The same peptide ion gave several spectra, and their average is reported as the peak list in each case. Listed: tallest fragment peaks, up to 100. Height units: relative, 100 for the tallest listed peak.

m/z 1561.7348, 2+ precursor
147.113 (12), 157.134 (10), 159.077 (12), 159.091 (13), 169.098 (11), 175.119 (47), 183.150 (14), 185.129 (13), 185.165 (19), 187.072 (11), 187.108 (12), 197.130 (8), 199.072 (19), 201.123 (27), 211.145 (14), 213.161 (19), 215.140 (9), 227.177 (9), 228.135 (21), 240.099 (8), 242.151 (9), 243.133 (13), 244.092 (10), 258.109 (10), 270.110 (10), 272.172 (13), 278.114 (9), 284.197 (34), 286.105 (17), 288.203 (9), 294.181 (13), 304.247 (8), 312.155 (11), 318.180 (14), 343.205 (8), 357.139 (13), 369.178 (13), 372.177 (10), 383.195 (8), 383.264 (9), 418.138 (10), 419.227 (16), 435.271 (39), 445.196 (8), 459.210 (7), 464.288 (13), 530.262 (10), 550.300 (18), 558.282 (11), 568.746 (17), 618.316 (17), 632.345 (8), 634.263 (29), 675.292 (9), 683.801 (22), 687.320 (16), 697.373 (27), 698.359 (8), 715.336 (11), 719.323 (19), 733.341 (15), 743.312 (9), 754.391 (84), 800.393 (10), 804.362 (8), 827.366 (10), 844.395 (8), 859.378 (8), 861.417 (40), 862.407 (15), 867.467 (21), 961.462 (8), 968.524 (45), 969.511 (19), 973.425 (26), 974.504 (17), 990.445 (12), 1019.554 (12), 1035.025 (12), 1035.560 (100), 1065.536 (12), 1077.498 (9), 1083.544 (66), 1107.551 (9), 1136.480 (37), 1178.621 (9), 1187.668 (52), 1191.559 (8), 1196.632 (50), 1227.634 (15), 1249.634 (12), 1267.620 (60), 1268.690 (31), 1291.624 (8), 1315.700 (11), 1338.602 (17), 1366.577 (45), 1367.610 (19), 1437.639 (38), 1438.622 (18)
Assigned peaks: [(175.119, "y1 +R"), (288.203, "y2 +L"), (435.271, "y3 +F"), (550.300, "y4 +D"), (697.373, "y5 +F"), (754.391, "y6 +G"), (867.467, "y7 +L"), (968.524, "y8 +T"), (1083.544, "y9 +D"), (1196.632, "y10 +L"), (844.395, "b7"), (973.425, "b8 +E"), (1136.480, "b9 +Y"), (1065.536, "y9-H2O"), (1178.621, "y10-H2O"), (827.366, "b7-NH3"), (201.123, "a2"), (284.197, "VAL internal"), (318.180, "LGF internal"), (419.227, "TLGF internal"), (969.511, "y8 isotope")]
Interpretation: DIDENRTEYM[Oxidation]VASESVALDTLGFDFLR (confidence 0.99)
Modifications: oxidation on M10 | Intensity explained: 33% | Species: Escherichia coli | Residues whose order the peaks leave open: D1-T7, M10-A17

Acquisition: Taxon: Escherichia coli. Peptides were fragmented with HCD.